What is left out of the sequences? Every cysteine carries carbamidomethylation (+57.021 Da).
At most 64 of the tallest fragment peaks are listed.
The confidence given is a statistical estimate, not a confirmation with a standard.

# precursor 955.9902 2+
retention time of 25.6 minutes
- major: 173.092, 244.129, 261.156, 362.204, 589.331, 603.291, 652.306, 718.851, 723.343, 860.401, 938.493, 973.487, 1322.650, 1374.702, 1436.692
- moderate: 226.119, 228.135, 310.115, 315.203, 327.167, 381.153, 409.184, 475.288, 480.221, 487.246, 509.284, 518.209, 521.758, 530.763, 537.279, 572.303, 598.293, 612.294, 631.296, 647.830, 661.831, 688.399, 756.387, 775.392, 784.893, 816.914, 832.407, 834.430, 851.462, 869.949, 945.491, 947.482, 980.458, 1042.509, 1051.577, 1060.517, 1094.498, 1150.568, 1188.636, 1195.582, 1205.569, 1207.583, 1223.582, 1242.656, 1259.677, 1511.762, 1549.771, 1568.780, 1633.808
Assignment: TAAVGHDAHISYVNLTNK 99%
Error: +0.6 ppm; Explained intensity: 92%; Backbone bonds with an ion: 15 of 17; Organism: Flavobacterium johnsoniae; Observed mass: 1909.966 Da; Stretches of unproven order: T1-A2, N17-K18
Ion assignments: b2 at 173.092, b3-H2O at 226.119, int NL at 228.135, b3 at 244.129, y2 at 261.156, int GHD at 310.115, y3 at 362.204, int GHDA at 381.153, int VGHD at 409.184, y4 at 475.288, b10^2 at 487.246, a6 at 509.284, b11-H2O^2 at 521.758, b11^2 at 530.763, b6 at 537.279, y5-NH3 at 572.303, y5 at 589.331, b12-H2O^2 at 603.291, b12^2 at 612.294, b7 at 652.306, b13^2 at 661.831, y6 at 688.399, b14^2 at 718.851, b8 at 723.343, y13^2 at 756.387, b15^2 at 775.392, y14^2 at 784.893, b16-H2O^2 at 816.914, a9 at 832.407, y15^2 at 834.430, y7 at 851.462, b9 at 860.401, y16^2 at 869.949, y8 at 938.493, a10 at 945.491, prec-NH3^2 at 947.482, b10 at 973.487, b11-H2O at 1042.509, y9 at 1051.577, b11 at 1060.517, y10 at 1188.636, a12 at 1195.582, b12-H2O at 1205.569, b12 at 1223.582, y11-NH3 at 1242.656, y11 at 1259.677, b13 at 1322.650, y12 at 1374.702, b14 at 1436.692, y13 at 1511.762, b15 at 1549.771, y14 at 1568.780, b16-NH3 at 1633.808

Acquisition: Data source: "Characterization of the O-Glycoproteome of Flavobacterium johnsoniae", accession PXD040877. The biological material was derived from Flavobacterium johnsoniae UW101. The sample: strain: UW101; extract: SDS-PAGE gel bands, trypsin digest. Proteins were cut into peptides with trypsin. Acquired on Orbitrap Fusion Lumos.